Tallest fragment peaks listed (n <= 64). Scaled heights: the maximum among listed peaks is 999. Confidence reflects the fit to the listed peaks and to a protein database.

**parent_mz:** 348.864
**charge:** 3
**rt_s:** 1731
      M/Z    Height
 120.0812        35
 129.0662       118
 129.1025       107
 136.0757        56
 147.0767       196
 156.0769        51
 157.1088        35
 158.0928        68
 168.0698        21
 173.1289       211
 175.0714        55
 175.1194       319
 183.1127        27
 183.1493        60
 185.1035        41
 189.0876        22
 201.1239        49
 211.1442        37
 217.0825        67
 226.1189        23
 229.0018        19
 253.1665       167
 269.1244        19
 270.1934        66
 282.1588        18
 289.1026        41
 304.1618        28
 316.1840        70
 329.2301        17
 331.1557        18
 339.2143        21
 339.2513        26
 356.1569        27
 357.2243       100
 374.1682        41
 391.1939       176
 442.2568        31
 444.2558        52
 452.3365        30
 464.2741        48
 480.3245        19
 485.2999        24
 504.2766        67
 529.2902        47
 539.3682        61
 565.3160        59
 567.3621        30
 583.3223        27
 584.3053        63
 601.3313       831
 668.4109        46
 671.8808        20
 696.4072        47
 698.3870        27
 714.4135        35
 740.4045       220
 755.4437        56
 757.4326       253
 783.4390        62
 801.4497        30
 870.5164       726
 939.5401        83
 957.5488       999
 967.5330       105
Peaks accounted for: 175.1194: y1; 304.1618: y2; 391.1939: y3; 504.2766: y4; 601.3313: y5; 757.4326: y6; 870.5164: y7; 957.5488: y8; 175.0714: b2; 444.2558: b4; 157.1088: y1-H2O; 158.0928: y1-NH3; 374.1682: y3-NH3; 583.3223: y5-H2O; 584.3053: y5-NH3; 740.4045: y6-NH3; 939.5401: y8-H2O; 147.0767: a2; 173.1289: int SI-CO; 183.1127: int SI-H2O; 183.1493: int PI-CO; 189.0876: int SE-CO; 201.1239: int SI; 211.1442: int PI; 217.0825: int SE; 270.1934: int IR; 339.2143: int SIR-H2O; 357.2243: int SIR
Best candidate: SSIRPISER
Match probability: 99%
Competing matches: none in contention
Modifications: none
Calculated monoisotopic mass: 1043.5724 Da
Cleavages seen: 8 of 8
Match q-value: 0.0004
Source protein: ADP-ribosylation factor GTPase-activating protein 2 (ARFGAP2, Q8N6H7)
Neutral mass: 1043.570 Da
Residues the ladder does not order: none

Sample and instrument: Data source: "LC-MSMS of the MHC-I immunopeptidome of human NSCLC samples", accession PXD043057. Source organism: Homo sapiens. The sample: material: lung tumor tissue; clinical group: non-small cell lung carcinoma; extract: MHC class I immunoprecipitation (W6/32), eluted peptides. Peptides analyzed as is, no protease digest. Analysis was carried out on orbitrap.